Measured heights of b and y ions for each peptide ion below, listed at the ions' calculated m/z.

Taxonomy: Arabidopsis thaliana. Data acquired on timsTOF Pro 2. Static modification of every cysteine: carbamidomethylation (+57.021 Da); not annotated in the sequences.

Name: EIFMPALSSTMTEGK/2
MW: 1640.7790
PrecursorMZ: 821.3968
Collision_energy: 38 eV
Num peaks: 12
243.1339 73 b2
390.2024 100 b3
521.2429 76 b4
565.2650 79 y5
666.3127 59 y6
753.3447 41 y7
840.3768 46 y8
953.4608 30 y9
1024.4979 58 y10
1121.5507 42 y11
1252.5912 44 y12
1399.6595 8 y13

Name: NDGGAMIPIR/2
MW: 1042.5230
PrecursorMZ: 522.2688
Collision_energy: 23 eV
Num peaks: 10
385.2558 93 y3
415.1572 100 b5
498.3398 68 y4
546.1977 71 b6
629.3803 80 y5
659.2817 58 b7
700.4174 98 y6
757.4389 97 y7
814.4604 84 y8
929.4873 71 y9

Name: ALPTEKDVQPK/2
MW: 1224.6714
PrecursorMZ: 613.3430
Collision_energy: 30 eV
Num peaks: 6
512.2715 100 b5
714.4145 31 y6
755.3934 33 b7
843.4570 41 y7
982.5204 64 b9
1041.5575 48 y9

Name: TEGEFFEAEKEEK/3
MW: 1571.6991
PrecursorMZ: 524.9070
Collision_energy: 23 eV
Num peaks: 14
203.1026 46 y3++
231.0975 53 b2
288.1190 12 b3
431.7113 70 y7++
505.2455 35 y8++
533.2930 42 y4
578.7797 40 y9++
643.3010 56 y10++
662.3356 36 y5
671.8117 100 y11++
733.3727 31 y6
736.3330 44 y12++
862.4153 40 y7
1009.4836 11 y8

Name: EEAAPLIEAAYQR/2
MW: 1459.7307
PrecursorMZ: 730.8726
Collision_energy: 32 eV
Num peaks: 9
330.1296 20 b3
401.1667 66 b4
466.2408 73 y3
608.3151 95 y5
724.3876 21 b7
737.3577 59 y6
850.4418 80 y7
1060.5786 100 y9
1131.6157 38 y10

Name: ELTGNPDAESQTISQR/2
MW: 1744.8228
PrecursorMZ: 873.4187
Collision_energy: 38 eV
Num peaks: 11
303.1775 20 y2
344.1816 73 b3
390.2096 57 y3
515.2460 23 b5
604.3413 100 y5
727.3257 67 b7
798.3629 70 b8
819.4319 97 y7
1019.5116 55 y9
1134.5386 48 y10
1231.5913 44 y11